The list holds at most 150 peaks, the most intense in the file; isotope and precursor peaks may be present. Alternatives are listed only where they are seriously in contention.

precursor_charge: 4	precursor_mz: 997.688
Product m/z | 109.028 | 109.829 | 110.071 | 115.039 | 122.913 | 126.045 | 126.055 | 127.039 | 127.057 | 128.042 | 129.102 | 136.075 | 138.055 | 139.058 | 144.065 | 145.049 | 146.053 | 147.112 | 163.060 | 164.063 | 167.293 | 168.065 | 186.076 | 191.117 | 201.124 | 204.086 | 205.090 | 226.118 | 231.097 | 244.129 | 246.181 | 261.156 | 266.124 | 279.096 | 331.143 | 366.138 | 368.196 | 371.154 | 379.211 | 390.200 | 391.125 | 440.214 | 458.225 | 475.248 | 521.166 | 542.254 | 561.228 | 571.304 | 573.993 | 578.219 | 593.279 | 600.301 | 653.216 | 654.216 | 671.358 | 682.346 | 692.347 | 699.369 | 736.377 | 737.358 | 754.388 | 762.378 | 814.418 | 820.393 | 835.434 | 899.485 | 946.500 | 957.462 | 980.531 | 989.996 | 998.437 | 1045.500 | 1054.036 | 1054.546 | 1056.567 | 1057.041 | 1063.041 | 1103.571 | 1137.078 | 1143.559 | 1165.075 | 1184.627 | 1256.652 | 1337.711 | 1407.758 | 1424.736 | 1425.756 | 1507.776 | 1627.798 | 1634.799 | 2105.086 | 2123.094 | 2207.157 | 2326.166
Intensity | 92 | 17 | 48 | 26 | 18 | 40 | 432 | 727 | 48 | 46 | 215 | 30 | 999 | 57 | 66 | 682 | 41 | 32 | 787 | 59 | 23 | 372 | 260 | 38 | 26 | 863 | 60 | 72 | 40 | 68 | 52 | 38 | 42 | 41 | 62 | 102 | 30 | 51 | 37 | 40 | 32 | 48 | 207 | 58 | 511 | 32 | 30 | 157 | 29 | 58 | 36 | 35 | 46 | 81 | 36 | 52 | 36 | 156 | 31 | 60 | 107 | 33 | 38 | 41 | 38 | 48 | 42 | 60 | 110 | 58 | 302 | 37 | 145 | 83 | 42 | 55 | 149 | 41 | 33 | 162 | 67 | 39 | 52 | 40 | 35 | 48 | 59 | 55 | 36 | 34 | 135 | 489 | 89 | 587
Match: VDKDLQSLEDILHQVEN(+1864.63)K - 90%
Modified residues: an N-glycan of composition HexNAc2Hex9 on N17
Monoisotopic mass: 3986.7248 Da
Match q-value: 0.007
Neutral mass: 3986.723 Da
Explained peaks: 110.07 imm. H; 129.10 y1-H2O; 138.06 oxonium HexNAc fragment; 139.06 oxonium HexNAc fragment iso1; 144.07 oxonium HexNAc fragment; 147.11 y1; 168.07 oxonium HexNAc-2H2O; 186.08 oxonium HexNAc-H2O; 201.12 internal SL; 204.09 oxonium HexNAc; 205.09 oxonium HexNAc iso1; 244.13 y2-NH3; 261.16 y2; 266.12 internal HQ; 366.14 oxonium HexHexNAc; 379.21 internal LHQ; 390.20 y3; 440.21 b4-H2O; 458.23 b4; 571.30 b5; 600.30 y5-NH3; 682.35 b6-NH3; 699.37 b6; 736.38 y6-H2O; 737.36 y6-NH3; 754.39 y6; 899.49 b8; 946.50 y16-NH3++; 1143.56 b10; 1256.65 b11; 1337.71 y11; 1424.74 y12; 2123.09 Y0; 2326.17 Y1

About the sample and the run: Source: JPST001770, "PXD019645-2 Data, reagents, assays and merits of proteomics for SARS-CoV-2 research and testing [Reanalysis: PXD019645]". Protease: trypsin. Instrument: Orbitrap Fusion Lumos.